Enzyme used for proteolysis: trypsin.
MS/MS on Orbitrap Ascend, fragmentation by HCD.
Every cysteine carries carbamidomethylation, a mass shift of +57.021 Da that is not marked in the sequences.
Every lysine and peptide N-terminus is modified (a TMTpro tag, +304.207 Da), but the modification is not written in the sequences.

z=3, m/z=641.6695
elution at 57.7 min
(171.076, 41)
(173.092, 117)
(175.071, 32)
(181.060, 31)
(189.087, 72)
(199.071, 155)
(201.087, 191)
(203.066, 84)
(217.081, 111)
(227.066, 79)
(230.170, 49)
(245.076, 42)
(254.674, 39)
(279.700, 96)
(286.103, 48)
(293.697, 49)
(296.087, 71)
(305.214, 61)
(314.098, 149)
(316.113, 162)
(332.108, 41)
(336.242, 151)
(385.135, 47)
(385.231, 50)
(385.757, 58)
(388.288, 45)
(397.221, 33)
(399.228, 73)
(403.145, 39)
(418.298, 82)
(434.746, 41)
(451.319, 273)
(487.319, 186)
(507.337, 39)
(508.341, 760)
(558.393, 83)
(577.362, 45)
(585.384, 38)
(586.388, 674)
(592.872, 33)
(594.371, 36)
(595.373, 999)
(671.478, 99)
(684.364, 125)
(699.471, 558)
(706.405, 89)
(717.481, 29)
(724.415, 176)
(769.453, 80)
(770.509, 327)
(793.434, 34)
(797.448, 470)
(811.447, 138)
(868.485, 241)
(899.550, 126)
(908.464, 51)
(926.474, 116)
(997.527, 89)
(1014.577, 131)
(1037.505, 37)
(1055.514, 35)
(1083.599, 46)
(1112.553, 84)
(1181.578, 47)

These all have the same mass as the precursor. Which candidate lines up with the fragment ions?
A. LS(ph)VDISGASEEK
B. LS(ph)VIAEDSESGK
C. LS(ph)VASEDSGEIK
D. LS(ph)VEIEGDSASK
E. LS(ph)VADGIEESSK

B, namely LS(ph)VIAEDSESGK. Matching b and y ions: 3 for A, 14 for B, 3 for C, 10 for D and 3 for E.

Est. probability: 99%
Explained peaks:
  451.319 y1
  508.341 y2
  254.674 y2^2+
  595.373 y3
  724.415 y4
  811.447 y5
  926.474 y6
  1055.514 y7
  418.298 b1
  684.364 b3
  797.448 b4
  868.485 b5
  997.527 b6
  1112.553 b7
  577.362 y3-H2O
  706.405 y4-H2O
  793.434 y5-H2O
  397.221 y5-H2O^2+
  908.464 y6-H2O
  1037.505 y7-H2O
  487.319 b2-H3PO4
  586.388 b3-H3PO4
  699.471 b4-H3PO4
  770.509 b5-H3PO4
  899.550 b6-H3PO4
  1014.577 b7-H3PO4
  1181.578 b8-H2O
  769.453 a4
  173.092 int AE-CO
  175.071 int DS-CO
  189.087 int SE-CO
  199.071 int SE-H2O
  201.087 int AE
  203.066 int DS
  217.081 int SE
  227.066 int ED-H2O
  245.076 int ED
  314.098 int EDS-H2O
  316.113 int AED
  332.108 int EDS
  403.145 int AEDS
  305.214 cleaved tag